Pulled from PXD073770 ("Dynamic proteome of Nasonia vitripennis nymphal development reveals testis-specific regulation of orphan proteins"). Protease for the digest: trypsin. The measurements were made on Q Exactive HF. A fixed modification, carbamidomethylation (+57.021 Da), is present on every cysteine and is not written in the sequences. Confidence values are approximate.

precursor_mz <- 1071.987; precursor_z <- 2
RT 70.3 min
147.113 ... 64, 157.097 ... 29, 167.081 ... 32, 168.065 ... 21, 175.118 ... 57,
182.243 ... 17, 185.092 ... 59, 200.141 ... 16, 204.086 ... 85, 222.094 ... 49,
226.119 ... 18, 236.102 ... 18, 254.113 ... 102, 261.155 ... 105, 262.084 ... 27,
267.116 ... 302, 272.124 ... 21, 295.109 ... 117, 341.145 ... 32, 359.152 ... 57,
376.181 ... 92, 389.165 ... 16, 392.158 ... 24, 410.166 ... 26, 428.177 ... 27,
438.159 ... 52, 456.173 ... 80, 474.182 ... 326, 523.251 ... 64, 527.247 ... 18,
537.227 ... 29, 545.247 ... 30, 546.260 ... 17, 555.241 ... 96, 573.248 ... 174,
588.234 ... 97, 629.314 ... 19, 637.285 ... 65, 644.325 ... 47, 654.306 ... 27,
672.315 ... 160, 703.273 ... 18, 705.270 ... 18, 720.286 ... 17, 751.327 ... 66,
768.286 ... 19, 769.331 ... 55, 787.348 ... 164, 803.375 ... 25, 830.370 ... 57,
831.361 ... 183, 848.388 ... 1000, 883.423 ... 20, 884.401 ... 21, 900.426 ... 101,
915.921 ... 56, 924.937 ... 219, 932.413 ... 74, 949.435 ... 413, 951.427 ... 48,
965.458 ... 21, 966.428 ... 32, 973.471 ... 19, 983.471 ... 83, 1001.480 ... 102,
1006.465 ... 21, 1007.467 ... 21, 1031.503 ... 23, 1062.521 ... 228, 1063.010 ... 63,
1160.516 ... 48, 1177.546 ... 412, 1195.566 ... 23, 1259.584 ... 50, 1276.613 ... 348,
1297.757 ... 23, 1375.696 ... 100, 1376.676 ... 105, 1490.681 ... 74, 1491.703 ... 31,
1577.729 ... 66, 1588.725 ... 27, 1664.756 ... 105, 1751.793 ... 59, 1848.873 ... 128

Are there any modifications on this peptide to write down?
None to report.

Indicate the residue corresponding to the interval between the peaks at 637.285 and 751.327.
The difference is 114.042, which corresponds to asparagine (N), residue mass 114.043.

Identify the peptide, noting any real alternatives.
MYPSSSDVVDLTPNNFDNK
Reliability: 99%

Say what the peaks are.
- y1, 147.113
- y2, 261.155
- y3, 376.181
- y4, 523.251
- y5, 637.285
- y6, 751.327
- y7, 848.388
- y8, 949.435
- y9, 1062.521
- y10, 1177.546
- y11, 1276.613
- y12, 1375.696
- y14, 1577.729
- y15, 1664.756
- y16, 1751.793
- y17, 1848.873
- y17++, 924.937
- y18++, 1006.465
- b2, 295.109
- b3, 392.158
- b7, 768.286
- b9, 966.428
- y3-NH3, 359.152
- y7-H2O, 830.370
- y7-NH3, 831.361
- y8-NH3, 932.413
- y10-NH3, 1160.516
- y11-NH3, 1259.584
- y17-H2O++, 915.921
- a2, 267.116
- internal PS-CO, 157.097
- internal PS-H2O, 167.081
- internal PS, 185.092
- internal PSS-H2O, 254.113
- internal PSS, 272.124
- internal SSDV, 389.165
- internal PSSSD, 474.182
- internal PSSSDV, 573.248

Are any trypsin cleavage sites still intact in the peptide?
Zero.

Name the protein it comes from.
Protein disulfide-isomerase A6 homolog (100113567, A0A7M7LJ81), residues 21 to 39.